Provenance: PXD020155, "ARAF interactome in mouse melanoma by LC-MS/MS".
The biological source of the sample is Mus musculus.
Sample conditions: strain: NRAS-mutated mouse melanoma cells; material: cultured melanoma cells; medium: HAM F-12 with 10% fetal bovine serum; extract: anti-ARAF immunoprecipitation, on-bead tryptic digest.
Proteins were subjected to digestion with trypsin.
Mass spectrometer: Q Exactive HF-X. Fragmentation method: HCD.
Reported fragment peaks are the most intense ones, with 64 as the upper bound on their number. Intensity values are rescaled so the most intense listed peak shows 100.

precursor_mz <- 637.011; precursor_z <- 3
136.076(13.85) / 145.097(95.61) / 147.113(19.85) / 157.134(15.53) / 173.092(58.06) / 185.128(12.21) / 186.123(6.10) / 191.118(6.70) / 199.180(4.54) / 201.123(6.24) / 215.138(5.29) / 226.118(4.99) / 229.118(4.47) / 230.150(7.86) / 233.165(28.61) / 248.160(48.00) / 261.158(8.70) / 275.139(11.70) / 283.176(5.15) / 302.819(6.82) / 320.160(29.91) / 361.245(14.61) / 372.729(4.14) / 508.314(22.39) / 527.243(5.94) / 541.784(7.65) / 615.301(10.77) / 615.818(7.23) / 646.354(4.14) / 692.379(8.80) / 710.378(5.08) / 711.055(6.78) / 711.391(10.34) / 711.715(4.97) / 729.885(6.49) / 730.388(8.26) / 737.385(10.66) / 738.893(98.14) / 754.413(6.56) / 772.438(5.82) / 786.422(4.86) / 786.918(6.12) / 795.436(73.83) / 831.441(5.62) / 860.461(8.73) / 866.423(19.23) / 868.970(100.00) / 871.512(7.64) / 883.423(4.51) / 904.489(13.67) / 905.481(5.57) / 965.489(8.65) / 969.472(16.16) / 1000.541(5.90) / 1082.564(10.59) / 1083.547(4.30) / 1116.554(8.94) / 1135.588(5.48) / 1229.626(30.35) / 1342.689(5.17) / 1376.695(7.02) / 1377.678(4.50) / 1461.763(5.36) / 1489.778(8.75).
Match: TAFLGQRGLVENDFLTK
P(correct): 0.99
Close rivals: none in contention
Modified residues: none
Molecular formula: C86H137N23O26
Bond coverage: 14 of 16
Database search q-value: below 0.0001
From protein: Myotubularin-related protein 13 (Sbf2, E9PXF8)
Protein positions: 390-406
Organism: Mus musculus
Observed mass: 1908.011 Da
Ion assignments:
145.097,a(2)
147.113,y(1)
173.092,b(2)
201.123,internal-VE-CO
215.138,internal-LT
229.118,internal-VE
230.150,y(2)-H2O
233.165,internal-FL-CO
248.160,y(2)
261.158,internal-FL
320.160,b(3)
361.245,y(3)
508.314,y(4)
646.354,y(11)^2+
710.378,y(12)^2+
729.885,y(13)-H2O^2+
730.388,y(13)-H2O^2+ M+1
737.385,y(6)
738.893,y(13)^2+
786.918,y(14)-NH3^2+
795.436,y(14)^2+
831.441,b(8)
860.461,y(15)-NH3^2+
866.423,y(7)
868.970,y(15)^2+
904.489,y(16)^2+
965.489,y(8)